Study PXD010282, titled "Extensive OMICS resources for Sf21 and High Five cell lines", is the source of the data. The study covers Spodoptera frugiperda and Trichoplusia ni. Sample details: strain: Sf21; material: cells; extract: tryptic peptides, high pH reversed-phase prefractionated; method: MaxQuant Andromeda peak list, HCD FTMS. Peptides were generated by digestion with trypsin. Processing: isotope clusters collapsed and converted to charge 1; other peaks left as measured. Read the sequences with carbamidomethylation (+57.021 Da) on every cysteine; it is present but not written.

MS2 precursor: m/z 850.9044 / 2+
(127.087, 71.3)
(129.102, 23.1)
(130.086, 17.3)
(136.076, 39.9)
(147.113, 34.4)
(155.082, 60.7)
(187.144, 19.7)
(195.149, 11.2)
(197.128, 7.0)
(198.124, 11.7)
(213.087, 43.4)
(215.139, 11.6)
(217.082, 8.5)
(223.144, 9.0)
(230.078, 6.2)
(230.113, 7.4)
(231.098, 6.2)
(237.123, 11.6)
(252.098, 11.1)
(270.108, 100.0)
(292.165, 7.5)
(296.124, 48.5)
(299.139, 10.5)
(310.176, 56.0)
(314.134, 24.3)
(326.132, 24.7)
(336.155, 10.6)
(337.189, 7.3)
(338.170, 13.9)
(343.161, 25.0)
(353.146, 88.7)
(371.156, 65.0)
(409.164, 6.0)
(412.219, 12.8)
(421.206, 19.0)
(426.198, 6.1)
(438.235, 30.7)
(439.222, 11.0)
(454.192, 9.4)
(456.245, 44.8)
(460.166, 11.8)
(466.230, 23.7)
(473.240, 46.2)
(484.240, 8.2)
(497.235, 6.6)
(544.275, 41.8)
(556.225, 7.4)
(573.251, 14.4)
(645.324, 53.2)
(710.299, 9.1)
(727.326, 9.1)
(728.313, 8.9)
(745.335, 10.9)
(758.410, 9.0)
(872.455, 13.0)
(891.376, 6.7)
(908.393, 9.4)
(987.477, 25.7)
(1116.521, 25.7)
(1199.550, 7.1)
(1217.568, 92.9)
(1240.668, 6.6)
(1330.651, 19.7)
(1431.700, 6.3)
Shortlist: {"GPDTITEDNITAYYK": "99%"}
Mods: none
Molecular formula: C75H113N17O28
Calculated mass: 1699.7941 Da
Precursor error: +0.1 ppm
Backbone bonds with an ion: 13 of 14
Residues the ladder does not order: G1-P2
Labelled peaks: 127.087: a2; 129.102: y1-18; 130.086: y1-17; 136.076: immonium Y; 147.113: y1; 155.082: b2; 187.144: TI-28 internal; 197.128: TI-18 internal; 213.087: PD internal; 215.139: TI internal; 217.082: DT internal; 230.078: DN internal; 231.098: TE internal; 252.098: b3-18; 270.108: b3; 292.165: y2-18; 296.124: PDT-18 internal; 310.176: y2; 314.134: PDT internal; 336.155: TAY internal; 343.161: a4; 353.146: b4-18; 371.156: b4; 456.245: a5; 460.166: TEDN internal; 466.230: b5-18; 473.240: y3; 484.240: b5; 544.275: y4; 645.324: y5; 758.410: y6; 872.455: y7; 987.477: y8; 1116.521: y9; 1199.550: y10-18; 1217.568: y10; 1330.651: y11; 1431.700: y12